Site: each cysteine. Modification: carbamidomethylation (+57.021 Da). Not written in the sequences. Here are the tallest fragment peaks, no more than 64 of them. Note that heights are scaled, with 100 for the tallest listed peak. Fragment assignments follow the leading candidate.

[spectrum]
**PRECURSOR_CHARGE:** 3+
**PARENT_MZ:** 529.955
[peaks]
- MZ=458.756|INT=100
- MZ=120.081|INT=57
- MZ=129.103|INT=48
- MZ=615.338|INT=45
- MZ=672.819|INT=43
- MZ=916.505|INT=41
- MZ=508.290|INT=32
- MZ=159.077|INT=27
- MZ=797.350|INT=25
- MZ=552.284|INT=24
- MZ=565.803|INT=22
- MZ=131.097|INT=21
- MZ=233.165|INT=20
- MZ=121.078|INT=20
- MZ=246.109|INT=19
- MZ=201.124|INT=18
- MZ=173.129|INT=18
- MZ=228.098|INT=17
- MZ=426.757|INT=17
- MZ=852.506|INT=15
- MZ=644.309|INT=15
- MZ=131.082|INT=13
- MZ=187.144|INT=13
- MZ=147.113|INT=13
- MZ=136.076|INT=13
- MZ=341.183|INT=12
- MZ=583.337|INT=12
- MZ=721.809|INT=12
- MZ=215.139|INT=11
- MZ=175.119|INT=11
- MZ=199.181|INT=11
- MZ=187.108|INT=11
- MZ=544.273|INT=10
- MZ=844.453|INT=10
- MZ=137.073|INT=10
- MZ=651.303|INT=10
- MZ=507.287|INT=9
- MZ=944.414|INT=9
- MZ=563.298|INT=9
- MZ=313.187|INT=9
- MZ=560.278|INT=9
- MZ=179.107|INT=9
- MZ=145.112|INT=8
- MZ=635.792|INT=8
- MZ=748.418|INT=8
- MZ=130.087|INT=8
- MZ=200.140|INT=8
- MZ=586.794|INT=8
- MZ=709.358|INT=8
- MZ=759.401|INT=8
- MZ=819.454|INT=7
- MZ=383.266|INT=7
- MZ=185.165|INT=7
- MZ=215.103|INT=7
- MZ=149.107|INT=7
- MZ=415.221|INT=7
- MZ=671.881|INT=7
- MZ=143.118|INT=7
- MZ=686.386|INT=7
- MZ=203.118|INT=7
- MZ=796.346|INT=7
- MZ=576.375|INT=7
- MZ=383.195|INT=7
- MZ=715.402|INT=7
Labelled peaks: 175.12 y1 | 563.30 y5 | 748.42 y7 | 819.45 y8 | 916.51 y9 | 458.76 y9(2+) | 508.29 y10(2+) | 565.80 y11(2+) | 615.34 y12(2+) | 671.88 y13(2+) | 715.40 y14(2+) | 159.08 b2 | 246.11 b3 | 852.51 y9-64 | 426.76 y9-64(2+) | 583.34 y12-64(2+) | 228.10 b3-18 | 341.18 b4-18 | 131.08 a2 | 383.20 internal DVPA | 415.22 internal SIVD
Interpretation: TGSIVDVPAGKAM(+15.99)LGR, 99%
Modified residues: oxidation on M13 | Elemental formula: C67H118N20O22S | Theoretical neutral mass: 1586.8450 Da | Share of listed intensity explained: 42% | Backbone bonds with an ion: 10 of 15 | Protein: ATP synthase subunit alpha, mitochondrial (ATPA, P92549) | Location: 93-108 | Protein's organism: Arabidopsis thaliana | Precursor neutral mass: 1586.843 Da

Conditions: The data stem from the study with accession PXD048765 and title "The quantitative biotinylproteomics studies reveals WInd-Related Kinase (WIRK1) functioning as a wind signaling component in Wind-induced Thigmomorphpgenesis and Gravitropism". Sampled organism(s): Arabidopsis thaliana. Experimental condition: material: aerial parts; treatment: wind 4 m/s for 5 min; genotype: MKK1-TurboID transgenic. Source instrument: Orbitrap Fusion Lumos.